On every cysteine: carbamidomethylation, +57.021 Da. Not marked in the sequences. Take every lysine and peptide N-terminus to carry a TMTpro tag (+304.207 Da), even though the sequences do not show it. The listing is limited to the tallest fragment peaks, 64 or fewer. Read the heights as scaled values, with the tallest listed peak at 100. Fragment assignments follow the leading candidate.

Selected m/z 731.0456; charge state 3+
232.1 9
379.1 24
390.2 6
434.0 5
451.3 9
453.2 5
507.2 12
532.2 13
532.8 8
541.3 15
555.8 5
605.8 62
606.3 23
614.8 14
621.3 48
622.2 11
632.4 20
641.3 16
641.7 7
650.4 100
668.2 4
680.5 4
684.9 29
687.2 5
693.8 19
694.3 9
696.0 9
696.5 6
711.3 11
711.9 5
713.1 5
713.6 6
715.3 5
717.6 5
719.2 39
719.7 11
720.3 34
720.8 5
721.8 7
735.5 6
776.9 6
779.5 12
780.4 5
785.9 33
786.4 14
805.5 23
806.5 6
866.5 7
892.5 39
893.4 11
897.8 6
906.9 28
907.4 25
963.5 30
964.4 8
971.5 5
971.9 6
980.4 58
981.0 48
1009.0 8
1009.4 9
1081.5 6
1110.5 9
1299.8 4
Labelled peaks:
232.1 y2
379.1 y3
507.2 y4
621.3 y5
805.5 y7
892.5 y8
963.5 y9
1110.5 y10
555.8 y10 2+
632.4 b4
779.5 b5
390.2 b5 2+
866.5 b6
1081.5 b9
541.3 b9 2+
614.8 b10 2+
1299.8 b11
650.4 b11 2+
693.8 b12 2+
785.9 b14 2+
906.9 b16 2+
981.0 b17 2+
1009.4 b18 2+
532.2 b9-H2O 2+
641.3 b11-H2O 2+
684.9 b12-H2O 2+
776.9 b14-H2O 2+
971.5 b17-H2O 2+
622.2 y5 iso1
806.5 y7 iso1
893.4 y8 iso1
964.4 y9 iso1
Call: AGAQFSGGTFASALNQFGR
Posterior probability: 99%
PTMs: only the fixed ones
Chemical formula: C91[13C]7H148N26[15N]2O29
Calculated monoisotopic mass: 2190.1143 Da
Error: +0.3 ppm
Share of listed intensity explained: 60%
Backbone bonds with an ion: 12 of 18
Protein's organism: Streptomyces formicae
Precursor neutral mass: 2190.115 Da

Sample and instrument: The sample is from Streptomyces formicae. Sample details: material: whole-cell biomass; medium: SFM agar; time: 5 days growth. Enzyme: trypsin. These are CID spectra acquired on Orbitrap Eclipse. Fragment m/z values are accurate only to about 0.5.